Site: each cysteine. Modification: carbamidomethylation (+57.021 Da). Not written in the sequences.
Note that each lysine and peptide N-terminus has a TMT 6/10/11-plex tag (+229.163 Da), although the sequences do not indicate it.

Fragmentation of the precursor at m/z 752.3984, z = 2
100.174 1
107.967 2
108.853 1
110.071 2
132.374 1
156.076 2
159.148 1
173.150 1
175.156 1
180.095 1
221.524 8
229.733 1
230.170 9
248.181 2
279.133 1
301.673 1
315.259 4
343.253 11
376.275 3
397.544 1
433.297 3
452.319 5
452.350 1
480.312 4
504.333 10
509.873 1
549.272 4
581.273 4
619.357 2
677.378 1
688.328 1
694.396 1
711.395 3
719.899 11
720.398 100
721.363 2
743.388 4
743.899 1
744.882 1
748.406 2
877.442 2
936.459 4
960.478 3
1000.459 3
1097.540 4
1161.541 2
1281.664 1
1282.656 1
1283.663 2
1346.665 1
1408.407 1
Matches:
  IHM[+15.9949]EEDAGK (0.99)
Formula: C58[13C]8H108N14[15N]2O21S | Calculated monoisotopic mass: 1502.7805 Da | Bond coverage: 8 of 8 | Species: Oceanidesulfovibrio marinus
Identified fragments: 110.07 = imm. H, 230.17 = cleaved tag, 301.67 = y4-17(2+), 315.26 = a1, 343.25 = b1, 376.28 = y1, 433.30 = y2, 452.32 = a2, 480.31 = b2, 504.33 = y3, 549.27 = y8-64(2+), 581.27 = y8(2+), 619.36 = y4, 720.40 = precursor-64(2+), 743.39 = precursor-18(2+), 748.41 = y5, 877.44 = y6, 936.46 = b6-64, 960.48 = y7-64, 1000.46 = b6, 1097.54 = y8-64, 1161.54 = y8

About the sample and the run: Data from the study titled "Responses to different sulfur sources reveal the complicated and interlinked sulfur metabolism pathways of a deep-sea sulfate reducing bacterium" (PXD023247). The sample material stems from Oceanidesulfovibrio marinus. The protein sample was treated with trypsin for digestion. Fragmentation by HCD; spectra measured on Q Exactive Plus.